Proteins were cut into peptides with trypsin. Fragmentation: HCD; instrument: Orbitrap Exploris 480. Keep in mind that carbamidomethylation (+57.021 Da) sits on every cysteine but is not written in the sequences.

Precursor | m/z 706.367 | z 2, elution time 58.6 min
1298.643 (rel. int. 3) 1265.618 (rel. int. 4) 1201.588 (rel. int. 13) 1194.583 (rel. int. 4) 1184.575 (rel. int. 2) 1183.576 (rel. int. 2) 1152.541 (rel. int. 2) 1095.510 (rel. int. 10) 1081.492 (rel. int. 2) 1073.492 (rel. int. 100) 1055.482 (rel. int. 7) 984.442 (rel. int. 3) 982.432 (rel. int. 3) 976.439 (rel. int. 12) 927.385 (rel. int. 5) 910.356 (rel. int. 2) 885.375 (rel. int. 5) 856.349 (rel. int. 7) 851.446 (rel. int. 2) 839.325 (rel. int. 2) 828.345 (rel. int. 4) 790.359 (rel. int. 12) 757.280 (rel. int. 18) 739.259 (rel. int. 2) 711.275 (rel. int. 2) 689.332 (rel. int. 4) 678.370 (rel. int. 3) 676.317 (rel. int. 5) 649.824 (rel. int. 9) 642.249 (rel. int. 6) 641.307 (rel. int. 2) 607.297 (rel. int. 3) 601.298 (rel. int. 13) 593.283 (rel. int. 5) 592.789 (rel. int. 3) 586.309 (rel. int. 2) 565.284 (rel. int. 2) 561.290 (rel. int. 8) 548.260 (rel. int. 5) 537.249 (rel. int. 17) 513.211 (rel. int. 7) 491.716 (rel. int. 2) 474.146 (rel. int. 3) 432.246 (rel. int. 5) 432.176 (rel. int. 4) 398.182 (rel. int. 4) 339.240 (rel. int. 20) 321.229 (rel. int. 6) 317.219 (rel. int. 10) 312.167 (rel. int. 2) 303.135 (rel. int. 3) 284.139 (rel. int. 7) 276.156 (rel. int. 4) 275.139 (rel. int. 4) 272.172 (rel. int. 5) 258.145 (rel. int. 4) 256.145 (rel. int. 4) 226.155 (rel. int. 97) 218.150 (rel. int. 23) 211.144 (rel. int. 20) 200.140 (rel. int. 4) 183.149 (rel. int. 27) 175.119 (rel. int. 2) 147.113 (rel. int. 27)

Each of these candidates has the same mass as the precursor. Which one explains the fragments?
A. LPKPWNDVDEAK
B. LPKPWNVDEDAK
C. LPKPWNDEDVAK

C fits best.

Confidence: near certain, 99%
Annotation:
1073.49  y9
226.16  internal-PK
183.15  a2
147.11  y1
218.15  y2
339.24  b3
211.14  b2
757.28  internal-PWNDED
537.25  y9(2+)
1201.59  y10
601.30  y10(2+)
790.36  y7
976.44  y8
317.22  y3
1095.51  b9
649.82  y11(2+)
561.29  y5
513.21  internal-PWND
284.14  internal-PW
1055.48  y9-H2O
321.23  b3-H2O
642.25  internal-PWNDE
432.25  y4
548.26  b9(2+)
676.32  y6
398.18  internal-PWN
1194.58  b10
256.15  internal-PW-CO
1265.62  b11
200.14  y2-H2O
1298.64  y11
592.79  y10-NH3(2+)
474.15  internal-NDED
1184.58  y10-H2O+i
1183.58  y10-H2O
641.31  y11-NH3(2+)
851.45  b7